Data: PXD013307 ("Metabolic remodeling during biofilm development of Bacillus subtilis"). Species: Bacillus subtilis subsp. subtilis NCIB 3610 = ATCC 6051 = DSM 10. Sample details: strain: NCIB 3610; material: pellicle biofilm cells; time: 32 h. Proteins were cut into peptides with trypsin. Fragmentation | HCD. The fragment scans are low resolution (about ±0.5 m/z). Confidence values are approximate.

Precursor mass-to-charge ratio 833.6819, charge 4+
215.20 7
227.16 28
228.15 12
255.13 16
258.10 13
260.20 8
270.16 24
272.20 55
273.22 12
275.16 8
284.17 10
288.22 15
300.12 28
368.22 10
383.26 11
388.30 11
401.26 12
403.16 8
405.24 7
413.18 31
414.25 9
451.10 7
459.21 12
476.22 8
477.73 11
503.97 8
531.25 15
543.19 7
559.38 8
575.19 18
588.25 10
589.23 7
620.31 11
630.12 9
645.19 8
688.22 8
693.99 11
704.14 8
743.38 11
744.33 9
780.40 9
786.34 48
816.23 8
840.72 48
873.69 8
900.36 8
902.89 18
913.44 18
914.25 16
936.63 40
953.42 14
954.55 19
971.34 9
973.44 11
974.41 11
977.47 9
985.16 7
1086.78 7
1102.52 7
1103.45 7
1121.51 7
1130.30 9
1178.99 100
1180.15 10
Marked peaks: b2 = 227.16, y2-NH3 = 258.10, y2 = 275.16, y3 = 388.30, b3 = 413.18, b3 13C = 414.25, y10(2+) = 620.31, y5 = 645.19, y11(2+) = 693.99, y12(2+) = 743.38, y21(3+) = 786.34, y22(3+) = 840.72, y23(3+) = 873.69, y16(2+) = 913.44, y8 or b18(2+) = 973.44, y17(2+) = 977.47, y19(2+) = 1086.78, y9 = 1102.52, y20(2+) = 1130.30, y21(2+) = 1178.99
Ranking:
1. ILWITSVYPSSMKPGEGVFHETQVQELQK [very strong, 99%]
Mods: none; Monoisotopic mass: 3330.6958 Da; Precursor mass error: +0.8 ppm; Intensity explained: 42%; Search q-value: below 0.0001; Protein: Putative teichuronic acid biosynthesis glycosyltransferase TuaC (tuaC, O32272); Protein positions: 3-31; Protein's organism: Bacillus subtilis; Stretches of unproven order: I4-S6, S11-M12, P14-G17, E21-V24, Q25-E26, Q28-K29